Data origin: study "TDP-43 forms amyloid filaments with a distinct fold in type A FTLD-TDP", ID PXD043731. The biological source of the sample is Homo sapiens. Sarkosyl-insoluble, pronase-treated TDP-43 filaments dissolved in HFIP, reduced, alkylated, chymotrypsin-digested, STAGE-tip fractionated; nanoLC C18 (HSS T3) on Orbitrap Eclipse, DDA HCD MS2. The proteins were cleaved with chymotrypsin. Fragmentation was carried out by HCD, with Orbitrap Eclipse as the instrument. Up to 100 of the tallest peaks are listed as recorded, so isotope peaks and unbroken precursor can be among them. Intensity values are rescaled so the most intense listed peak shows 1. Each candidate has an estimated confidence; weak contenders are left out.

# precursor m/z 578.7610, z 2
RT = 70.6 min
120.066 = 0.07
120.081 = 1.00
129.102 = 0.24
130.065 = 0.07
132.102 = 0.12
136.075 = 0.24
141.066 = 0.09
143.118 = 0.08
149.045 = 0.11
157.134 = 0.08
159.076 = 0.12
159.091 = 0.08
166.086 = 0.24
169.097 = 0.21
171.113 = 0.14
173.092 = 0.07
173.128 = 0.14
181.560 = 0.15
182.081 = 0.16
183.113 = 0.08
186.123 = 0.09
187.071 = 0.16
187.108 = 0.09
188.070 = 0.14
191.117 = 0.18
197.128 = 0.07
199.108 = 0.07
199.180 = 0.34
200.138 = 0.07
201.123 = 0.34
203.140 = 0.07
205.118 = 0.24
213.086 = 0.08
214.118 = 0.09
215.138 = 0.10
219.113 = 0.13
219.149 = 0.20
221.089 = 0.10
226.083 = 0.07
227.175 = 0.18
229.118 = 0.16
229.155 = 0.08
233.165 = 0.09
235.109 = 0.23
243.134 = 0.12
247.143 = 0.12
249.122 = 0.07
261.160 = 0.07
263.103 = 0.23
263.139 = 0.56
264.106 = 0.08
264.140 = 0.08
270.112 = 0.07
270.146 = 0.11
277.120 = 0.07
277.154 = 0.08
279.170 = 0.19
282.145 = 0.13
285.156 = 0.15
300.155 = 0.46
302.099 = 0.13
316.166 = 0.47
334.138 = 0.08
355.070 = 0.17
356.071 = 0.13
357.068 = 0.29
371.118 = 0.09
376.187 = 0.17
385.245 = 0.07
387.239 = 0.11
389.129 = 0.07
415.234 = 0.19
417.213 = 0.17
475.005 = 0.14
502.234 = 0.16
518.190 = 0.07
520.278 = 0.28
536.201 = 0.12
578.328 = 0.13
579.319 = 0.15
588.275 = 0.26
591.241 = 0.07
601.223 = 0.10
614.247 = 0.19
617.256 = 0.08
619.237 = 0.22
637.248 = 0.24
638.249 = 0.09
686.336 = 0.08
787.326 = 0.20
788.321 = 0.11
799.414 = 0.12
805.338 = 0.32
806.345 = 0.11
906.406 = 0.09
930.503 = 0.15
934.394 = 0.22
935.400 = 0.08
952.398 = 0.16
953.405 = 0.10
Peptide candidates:
* ADDSFTPAFVS: firm, 99%
PTMs: none | Formula: C52H73N11O19 | Mass error: -0.8 ppm | Bond coverage: 7 of 10 | Order not shown by the fragments: A1-D2, P7-A8, V10-S11
Interpreted peaks:
120.081,imm. F
316.166,PAF internal
805.338,b8
520.278,y5
205.118,y2
637.248,b6
934.394,b9-H2O
619.237,b6-H2O
787.326,b8-H2O
415.234,PAFV internal
417.213,FTPA internal
187.071,b2
952.398,b9
302.099,b3
159.076,a2
536.201,b5
270.146,TPA internal
806.345,b8 13C
953.405,b9 13C
371.118,b4-H2O
638.249,b6 13C
187.108,y2-H2O
935.400,b9-H2O 13C
389.129,b4
518.190,b5-H2O